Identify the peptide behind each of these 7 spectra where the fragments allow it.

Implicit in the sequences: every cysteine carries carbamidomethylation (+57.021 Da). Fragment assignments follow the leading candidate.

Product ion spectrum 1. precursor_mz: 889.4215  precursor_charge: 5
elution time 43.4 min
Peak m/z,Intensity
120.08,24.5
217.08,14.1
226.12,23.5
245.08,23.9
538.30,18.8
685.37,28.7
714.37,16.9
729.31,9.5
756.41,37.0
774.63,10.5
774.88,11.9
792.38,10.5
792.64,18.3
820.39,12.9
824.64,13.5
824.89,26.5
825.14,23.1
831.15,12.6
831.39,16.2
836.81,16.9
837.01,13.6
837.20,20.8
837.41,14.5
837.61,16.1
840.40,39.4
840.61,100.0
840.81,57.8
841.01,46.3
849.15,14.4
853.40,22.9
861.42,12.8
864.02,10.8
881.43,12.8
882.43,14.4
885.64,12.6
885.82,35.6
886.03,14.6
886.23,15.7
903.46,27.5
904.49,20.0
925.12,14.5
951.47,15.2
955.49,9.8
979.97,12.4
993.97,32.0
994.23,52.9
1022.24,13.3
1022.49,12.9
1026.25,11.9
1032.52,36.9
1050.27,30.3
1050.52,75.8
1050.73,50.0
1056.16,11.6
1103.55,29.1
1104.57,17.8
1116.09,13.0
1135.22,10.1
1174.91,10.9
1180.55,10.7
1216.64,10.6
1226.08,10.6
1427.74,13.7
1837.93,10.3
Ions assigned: 120.08: imm F, 217.08: a2, 245.08: b2, 538.30: y4, 685.37: y5, 714.37: y12^2, 756.41: y6, 840.40: y37^5, 840.61: y37^5 13C, 840.81: y37^5 13C2, 841.01: y37^5 13C3, 885.64: precursor-18^5, 885.82: precursor-17^5, 886.03: precursor-17^5 13C, 886.23: precursor-17^5 13C2, 903.46: y7, 1032.52: y8, 1103.55: y9, 1180.55: b32^3, 1216.64: y10, 1427.74: y12
Rank 1: EDPQGDAAQKTDTSHHDQDHPTFNKITPNLAEFAFSLYR at M+1, 55%

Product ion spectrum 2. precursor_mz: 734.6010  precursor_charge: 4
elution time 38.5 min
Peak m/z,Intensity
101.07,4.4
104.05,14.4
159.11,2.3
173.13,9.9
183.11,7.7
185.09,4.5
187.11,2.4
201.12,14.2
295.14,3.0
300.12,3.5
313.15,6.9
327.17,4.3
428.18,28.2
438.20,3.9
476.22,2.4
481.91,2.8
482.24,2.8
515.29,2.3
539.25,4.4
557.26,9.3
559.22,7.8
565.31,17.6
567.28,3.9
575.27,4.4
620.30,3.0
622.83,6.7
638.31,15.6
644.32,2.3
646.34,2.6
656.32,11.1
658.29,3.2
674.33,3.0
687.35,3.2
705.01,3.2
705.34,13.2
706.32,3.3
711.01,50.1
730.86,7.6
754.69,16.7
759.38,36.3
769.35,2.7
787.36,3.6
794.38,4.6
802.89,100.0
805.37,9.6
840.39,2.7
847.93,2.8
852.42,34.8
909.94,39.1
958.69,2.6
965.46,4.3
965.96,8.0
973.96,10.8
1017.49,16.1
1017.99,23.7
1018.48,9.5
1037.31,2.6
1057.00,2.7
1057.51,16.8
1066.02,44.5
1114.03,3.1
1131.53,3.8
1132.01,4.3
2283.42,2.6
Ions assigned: 104.05: imm M, 159.11: int SV-28, 173.13: a2, 183.11: b2-18, 187.11: int SV, 201.12: b2, 557.26: b6-18, 565.31: y9^2, 575.27: b6, 622.83: y10^2, 656.32: b7-18, 674.33: b7, 687.35: y11^2, 711.01: y19^3, 730.86: y12^2, 754.69: y20^3, 759.38: y13^2, 787.36: b8-18, 794.38: y14-17^2, 802.89: y14^2, 805.37: b8, 840.39: y23^3, 852.42: y15^2, 909.94: y16^2, 965.46: y17-17^2, 965.96: y17-17^2 13C, 973.96: y17^2, 1017.49: y18^2, 1017.99: y18^2 13C, 1057.00: y19-18^2, 1057.51: y19-17^2, 1066.02: y19^2, 1131.53: y20^2
Rank 1: VTESASVMPSQDVSGSEDTFPN[Deamidated]KRPRL, 90%
Mass error: -9.5 ppm | Bond coverage: 15 of 26

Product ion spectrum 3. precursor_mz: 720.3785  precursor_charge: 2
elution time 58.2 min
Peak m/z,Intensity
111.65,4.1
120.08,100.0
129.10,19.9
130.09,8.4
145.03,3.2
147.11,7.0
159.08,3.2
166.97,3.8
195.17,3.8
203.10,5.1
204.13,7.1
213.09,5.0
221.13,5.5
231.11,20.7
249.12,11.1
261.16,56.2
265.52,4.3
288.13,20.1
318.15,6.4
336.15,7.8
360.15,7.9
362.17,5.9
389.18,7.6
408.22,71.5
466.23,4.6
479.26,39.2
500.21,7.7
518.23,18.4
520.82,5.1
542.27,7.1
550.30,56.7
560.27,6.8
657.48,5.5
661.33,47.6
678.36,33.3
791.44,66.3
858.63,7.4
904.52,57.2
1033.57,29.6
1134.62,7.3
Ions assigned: 120.08: imm F, 129.10: y1-18, 130.09: y1-17, 147.11: y1, 159.08: b2, 204.13: y2, 221.13: int FT-28, 231.11: int FT-18, 249.12: int FT, 261.16: y3, 288.13: b3-18, 318.15: int SFT-18, 336.15: int SFT, 389.18: b4-18, 408.22: y4, 479.26: y5, 518.23: b5-18, 550.30: y6, 661.33: y7-17, 678.36: y7, 791.44: y8, 904.52: y9, 1033.57: y10, 1134.62: y11
Rank 1: ASFTELLQAAFGGK, 99%
Mass error: -2.2 ppm | Bond coverage: 12 of 13

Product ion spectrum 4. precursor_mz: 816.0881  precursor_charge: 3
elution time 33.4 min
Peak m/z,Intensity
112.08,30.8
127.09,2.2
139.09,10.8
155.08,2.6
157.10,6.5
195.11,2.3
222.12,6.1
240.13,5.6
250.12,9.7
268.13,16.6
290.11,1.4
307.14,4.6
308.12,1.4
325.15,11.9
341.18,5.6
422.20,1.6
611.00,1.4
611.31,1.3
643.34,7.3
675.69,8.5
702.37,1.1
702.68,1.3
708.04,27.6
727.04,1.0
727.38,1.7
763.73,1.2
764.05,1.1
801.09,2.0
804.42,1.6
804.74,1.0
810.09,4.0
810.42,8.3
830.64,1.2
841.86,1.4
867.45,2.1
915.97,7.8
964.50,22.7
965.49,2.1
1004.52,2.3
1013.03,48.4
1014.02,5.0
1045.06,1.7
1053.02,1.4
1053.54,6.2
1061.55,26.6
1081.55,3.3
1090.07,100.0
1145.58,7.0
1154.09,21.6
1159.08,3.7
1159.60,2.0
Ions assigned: 112.08: a1, 127.09: int GP-28, 155.08: int GP, 195.11: int PP, 240.13: a2, 250.12: b2-18, 268.13: b2, 307.14: b3-18, 308.12: b3-17, 325.15: b3, 341.18: y3, 422.20: b4, 611.31: y11-17^2, 708.04: y20^3, 810.09: precursor-18^3, 810.42: b8, 867.45: y16^2, 915.97: y17^2, 964.50: y18^2, 1013.03: y19^2, 1053.54: b20^2, 1061.55: y20^2, 1081.55: y21-17^2, 1090.07: y21^2, 1145.58: y22-17^2, 1154.09: y22^2
Rank 1: [Acetyl]-PQGPPPPPQGGRPHRPPQGQPPQ, 90%
Mass error: +0.4 ppm | Bond coverage: 9 of 22

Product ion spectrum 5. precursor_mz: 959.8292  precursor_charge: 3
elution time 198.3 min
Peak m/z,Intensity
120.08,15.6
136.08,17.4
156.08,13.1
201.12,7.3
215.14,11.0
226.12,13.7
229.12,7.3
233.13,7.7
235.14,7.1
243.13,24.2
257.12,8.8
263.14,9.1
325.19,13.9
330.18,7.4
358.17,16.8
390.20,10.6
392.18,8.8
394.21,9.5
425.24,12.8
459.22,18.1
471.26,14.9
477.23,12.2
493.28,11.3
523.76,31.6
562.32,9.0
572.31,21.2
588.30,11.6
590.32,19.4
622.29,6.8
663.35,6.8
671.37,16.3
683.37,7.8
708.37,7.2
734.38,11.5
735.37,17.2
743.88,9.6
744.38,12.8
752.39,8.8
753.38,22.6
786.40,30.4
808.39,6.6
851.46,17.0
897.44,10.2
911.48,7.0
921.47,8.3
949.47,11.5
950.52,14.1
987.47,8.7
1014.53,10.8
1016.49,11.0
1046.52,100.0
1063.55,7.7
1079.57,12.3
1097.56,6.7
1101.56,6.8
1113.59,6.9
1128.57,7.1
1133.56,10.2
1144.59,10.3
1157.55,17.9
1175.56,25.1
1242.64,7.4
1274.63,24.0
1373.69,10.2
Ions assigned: 120.08: imm F, 136.08: imm Y, 156.08: y1, 201.12: int SI, 215.14: a2, 226.12: int PQ, 229.12: int VE, 243.13: b2, 257.12: y2, 325.19: int PQV, 358.17: y3, 390.20: b3, 394.21: int PAPQ, 425.24: int VVEP, 459.22: b4-18, 471.26: y4, 477.23: b4, 493.28: int PAPQV, 523.76: y9^2, 562.32: a5, 572.31: b5-18, 590.32: b5, 671.37: y6, 735.37: b6-18, 753.38: b6, 786.40: y7, 808.39: y15-17^2, 921.47: b8, 949.47: y8, 1014.53: y19^2, 1046.52: y9, 1128.57: b10-18, 1144.59: y21^2, 1157.55: y10-18, 1175.56: y10, 1274.63: y11, 1373.69: y12
Rank 1: LEFSIYPAPQVSTAVVEPYN[Deamidated]SILTTH, 99%
Mass error: +6.0 ppm | Bond coverage: 18 of 25

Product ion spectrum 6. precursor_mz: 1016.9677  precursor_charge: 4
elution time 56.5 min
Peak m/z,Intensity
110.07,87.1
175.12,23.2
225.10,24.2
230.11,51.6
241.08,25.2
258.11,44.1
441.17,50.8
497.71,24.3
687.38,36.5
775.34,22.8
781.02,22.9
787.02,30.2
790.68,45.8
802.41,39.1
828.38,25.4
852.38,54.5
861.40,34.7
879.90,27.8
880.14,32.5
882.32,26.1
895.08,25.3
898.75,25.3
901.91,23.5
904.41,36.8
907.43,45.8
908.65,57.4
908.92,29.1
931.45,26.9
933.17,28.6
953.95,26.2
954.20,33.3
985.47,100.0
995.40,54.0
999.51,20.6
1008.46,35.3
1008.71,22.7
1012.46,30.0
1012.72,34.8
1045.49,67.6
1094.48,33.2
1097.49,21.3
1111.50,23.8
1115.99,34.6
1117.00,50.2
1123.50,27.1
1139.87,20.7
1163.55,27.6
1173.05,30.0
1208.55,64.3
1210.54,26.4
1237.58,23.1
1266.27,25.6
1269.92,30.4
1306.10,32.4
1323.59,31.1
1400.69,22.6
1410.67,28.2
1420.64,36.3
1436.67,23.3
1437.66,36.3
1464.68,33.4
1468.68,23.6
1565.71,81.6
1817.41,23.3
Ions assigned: 110.07: imm H, 225.10: int SH, 230.11: a2, 241.08: b2-17, 258.11: b2, 441.17: b8-18^2, 497.71: b9-18^2, 687.38: y6, 802.41: y7, 852.38: b15-17^2, 882.32: b8-17, 901.91: b16-17^2, 931.45: y8, 995.40: b9-17, 1012.46: precursor-17^4, 1045.49: y9, 1094.48: b10-17, 1111.50: b10, 1115.99: b20-18^2, 1208.55: y10, 1420.64: y24^2, 1436.67: b13-18, 1437.66: b13-17, 1464.68: y12, 1468.68: y25-17^2, 1565.71: y13
Rank 1: QESSESHNIVITEHEVAQDDHLTQQYNEDRNPIST at M+1, 85% / QESSESHNIVITEHEVAQ[Deamidated]DDHLTQQYNEDRNPIST, 5%
Bond coverage: 10 of 34

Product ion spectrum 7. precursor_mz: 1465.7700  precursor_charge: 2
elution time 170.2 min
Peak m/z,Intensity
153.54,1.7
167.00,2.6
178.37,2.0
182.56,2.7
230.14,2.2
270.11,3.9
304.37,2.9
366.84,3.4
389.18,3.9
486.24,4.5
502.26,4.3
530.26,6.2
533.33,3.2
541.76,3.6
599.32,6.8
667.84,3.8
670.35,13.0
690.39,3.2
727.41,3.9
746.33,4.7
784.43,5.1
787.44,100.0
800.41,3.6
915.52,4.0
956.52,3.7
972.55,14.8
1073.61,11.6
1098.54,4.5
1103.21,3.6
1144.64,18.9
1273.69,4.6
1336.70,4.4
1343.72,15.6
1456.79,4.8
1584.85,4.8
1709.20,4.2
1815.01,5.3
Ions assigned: 270.11: int PDG, 389.18: int PQY, 502.26: int PQYI, 530.26: int PDGFL, 599.32: int PPQYI, 690.39: y6, 784.43: y15-17^2, 787.44: y7, 915.52: y8, 972.55: y9, 1073.61: y10, 1098.54: b11-18, 1144.64: y11, 1336.70: y25^2, 1343.72: y13, 1456.79: y14, 1584.85: y15
Rank 1: ASVPDGFLSELTQQLAQATGKPPQYIAV at M+1, 90%
Bond coverage: 10 of 27

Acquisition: The sample was obtained from Homo sapiens. Ion dissociation was performed by HCD.